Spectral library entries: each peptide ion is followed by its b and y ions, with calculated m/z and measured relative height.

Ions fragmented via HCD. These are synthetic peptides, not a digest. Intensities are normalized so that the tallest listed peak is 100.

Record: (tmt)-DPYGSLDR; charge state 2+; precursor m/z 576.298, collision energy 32
175.119,39.0 "y1"
290.146,1.0 "y2"
345.197,61.0 "b1"
403.230,1.0 "y3"
442.250,2.0 "b2"
490.262,1.0 "y4"
547.283,3.0 "y5"
605.313,6.0 "b3"
662.335,8.0 "b4"
710.347,2.0 "y6"
749.367,15.0 "b5"
807.400,100.0 "y7"
862.451,7.0 "b6"
977.478,36.0 "b7"

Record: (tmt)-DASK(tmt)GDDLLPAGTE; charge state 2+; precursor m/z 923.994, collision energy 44
148.060,13.0 "y1"
249.108,8.0 "y2"
306.130,2.0 "y3"
345.197,25.0 "b1"
377.167,1.0 "y4"
416.234,8.0 "b2"
474.219,5.0 "y5"
503.266,5.0 "b3"
574.303,100.0 "b7++"
630.845,8.0 "b8++"
687.387,3.0 "b9++"
860.524,1.0 "b4"
1032.573,4.0 "b6"
1147.599,13.0 "b7"
1260.684,1.0 "b8"

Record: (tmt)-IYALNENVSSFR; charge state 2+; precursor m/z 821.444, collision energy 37
175.119,83.0 "y1"
322.187,10.0 "y2"
343.254,100.0 "b1"
409.219,7.0 "y3"
496.251,13.0 "y4"
506.318,57.0 "b2"
577.355,90.0 "b3"
595.320,8.0 "y5"
690.439,35.0 "b4"
709.363,32.0 "y6"
804.482,24.0 "b5"
933.524,27.0 "b6"
952.448,21.0 "y8"
1047.567,25.0 "b7"
1065.532,25.0 "y9"
1136.569,34.0 "y10"
1146.636,10.0 "b8"
1299.633,62.0 "y11"
1467.768,16.0 "b11"

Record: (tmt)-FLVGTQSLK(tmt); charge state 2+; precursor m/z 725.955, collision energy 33
376.276,46.0 "y1"
377.239,75.0 "b1"
489.360,16.0 "y2"
490.323,81.0 "b2"
537.840,1.0 "y8++"
576.392,30.0 "y3"
589.391,67.0 "b3"
646.413,19.0 "b4"
704.450,21.0 "y4"
747.460,15.0 "b5"
805.498,18.0 "y5"
862.520,100.0 "y6"
875.519,17.0 "b6"
961.588,56.0 "y7"
962.551,19.0 "b7"
1074.672,49.0 "y8"
1075.635,15.0 "b8"

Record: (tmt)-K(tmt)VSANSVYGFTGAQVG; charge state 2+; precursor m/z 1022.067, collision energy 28
303.166,8.0 "y3"
374.203,1.0 "y4"
431.225,2.0 "y5"
532.273,7.0 "y6"
587.428,7.0 "b1"
654.390,23.0 "b8++"
679.341,2.0 "y7"
682.901,34.0 "b9++"
686.497,6.0 "b2"
736.362,3.0 "y8"
756.435,40.0 "b10++"
773.529,3.0 "b3"
806.959,48.0 "b11++"
835.469,39.0 "b12++"
844.566,4.0 "b4"
870.988,65.0 "b13++"
899.426,4.0 "y9"
935.017,100.0 "b14++"
958.609,5.0 "b5"
984.551,43.0 "b15++"
1045.641,8.0 "b6"
1144.709,22.0 "b7"
1307.772,17.0 "b8"
1364.794,7.0 "b9"
1511.862,9.0 "b10"
1612.910,3.0 "b11"
1669.931,2.0 "b12"
1740.969,4.0 "b13"

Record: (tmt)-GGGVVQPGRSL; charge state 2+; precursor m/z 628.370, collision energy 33
219.134,9.0 "y2"
287.192,11.0 "b1"
344.213,5.0 "b2"
375.235,2.0 "y3"
401.235,8.0 "b3"
432.257,1.0 "y4"
500.303,31.0 "b4"
519.306,79.0 "b9++"
529.309,31.0 "y5"
562.822,20.0 "b10++"
599.371,47.0 "b5"
657.368,12.0 "y6"
727.430,100.0 "b6"
756.436,10.0 "y7"
855.505,2.0 "y8"
881.504,3.0 "b8"
912.526,4.0 "y9"
969.548,7.0 "y10"

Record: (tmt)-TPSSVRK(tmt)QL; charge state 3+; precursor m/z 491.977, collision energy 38
331.218,53.3 "b1"
429.256,13.3 "b6++"
515.303,20.0 "b3"
572.356,100.0 "y8++"
602.335,60.0 "b4"
617.418,26.7 "y3"
701.403,6.7 "b5"

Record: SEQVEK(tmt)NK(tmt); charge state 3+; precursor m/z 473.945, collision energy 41
217.082,36.0 "b2"
345.140,14.0 "b3"
376.276,35.0 "y1"
424.292,37.0 "y3++"
488.813,100.0 "y4++"
490.319,28.0 "y2"
538.347,71.0 "y5++"
602.377,28.0 "y6++"

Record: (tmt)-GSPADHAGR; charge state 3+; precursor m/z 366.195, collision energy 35
175.119,100.0 "y1"
220.622,31.0 "y4++"
232.140,16.0 "y2"
278.135,5.0 "y5++"
287.192,6.0 "b1"
303.178,56.0 "y3"
362.180,8.0 "y7++"
374.224,67.0 "b2"
397.703,5.0 "b6++"
440.236,43.0 "y4"
461.733,1.0 "b8++"
542.314,13.0 "b4"
555.263,13.0 "y5"
626.300,5.0 "y6"
657.341,35.0 "b5"
723.353,5.0 "y7"

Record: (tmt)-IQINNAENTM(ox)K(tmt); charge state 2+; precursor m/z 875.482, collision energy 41
343.254,70.0 "b1"
376.276,30.0 "y1"
471.313,100.0 "b2"
523.311,1.0 "y2"
584.397,23.0 "b3"
624.359,1.0 "y3"
698.440,21.0 "b4"
738.402,1.0 "y4"
812.483,24.0 "b5"
883.520,15.0 "b6"
1012.562,16.0 "b7"
1126.605,7.0 "b8"
1227.653,3.0 "b9"

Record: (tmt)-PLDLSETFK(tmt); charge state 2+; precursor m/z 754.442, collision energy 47
327.223,7.0 "b1"
376.276,44.0 "y1"
440.307,22.0 "b2"
523.344,19.0 "y2"
555.334,100.0 "b3"
624.392,13.0 "y3"
668.418,11.0 "b4"
753.434,4.0 "y4"
755.450,9.0 "b5"
840.466,6.0 "y5"
884.493,7.0 "b6"
953.551,4.0 "y6"
985.540,2.0 "b7"
1068.578,2.0 "y7"

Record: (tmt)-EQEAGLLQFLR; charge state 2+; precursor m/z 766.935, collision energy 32
175.119,95.0 "y1"
288.203,9.0 "y2"
359.213,85.0 "b1"
435.271,14.0 "y3"
459.282,7.0 "y8++"
487.271,36.0 "b2"
563.330,15.0 "y4"
616.314,65.0 "b3"
676.414,15.0 "y5"
687.351,37.0 "b4"
744.373,45.0 "b5"
789.498,9.0 "y6"
846.520,38.0 "y7"
857.457,100.0 "b6"
917.557,73.0 "y8"
970.541,64.0 "b7"
1046.599,34.0 "y9"
1098.599,60.0 "b8"
1174.658,72.0 "y10"
1245.668,35.0 "b9"
1358.752,43.0 "b10"